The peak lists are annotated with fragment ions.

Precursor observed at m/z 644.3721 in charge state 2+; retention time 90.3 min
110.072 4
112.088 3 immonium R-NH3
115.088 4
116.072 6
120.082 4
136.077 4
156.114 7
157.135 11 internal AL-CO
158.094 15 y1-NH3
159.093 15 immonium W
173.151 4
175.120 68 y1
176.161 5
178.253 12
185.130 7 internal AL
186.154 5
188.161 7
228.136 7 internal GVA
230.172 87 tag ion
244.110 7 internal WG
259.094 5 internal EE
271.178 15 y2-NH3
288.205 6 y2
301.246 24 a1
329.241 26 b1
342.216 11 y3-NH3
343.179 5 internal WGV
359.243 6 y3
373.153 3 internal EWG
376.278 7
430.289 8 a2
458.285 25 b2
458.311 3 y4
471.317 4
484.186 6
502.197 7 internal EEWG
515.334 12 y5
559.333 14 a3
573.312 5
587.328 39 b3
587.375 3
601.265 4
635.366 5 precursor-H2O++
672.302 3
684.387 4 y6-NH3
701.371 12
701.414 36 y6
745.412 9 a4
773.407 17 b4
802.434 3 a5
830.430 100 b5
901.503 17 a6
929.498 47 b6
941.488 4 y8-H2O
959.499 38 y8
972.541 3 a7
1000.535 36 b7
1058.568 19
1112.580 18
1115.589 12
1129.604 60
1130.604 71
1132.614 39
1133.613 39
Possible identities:
1. (+229.16)-VEEWGVALR 0.99
Monoisotopic mass: 1286.7186 Da
Precursor error: +8.6 ppm
Cleavages seen: 8 of 8
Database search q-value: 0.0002
Protein's organism: Desulfitobacterium hafniense
Order taken from the database: none

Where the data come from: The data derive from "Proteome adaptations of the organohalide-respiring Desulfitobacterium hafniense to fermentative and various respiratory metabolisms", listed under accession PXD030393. Derived from Desulfitobacterium hafniense DCB-2. Experimental condition: strain: DCB-2; material: cells; extract: OFF-Gel peptide fraction; fraction: 02. The peptides result from digestion with trypsin. MS/MS on Orbitrap Fusion Lumos, fragmentation by HCD.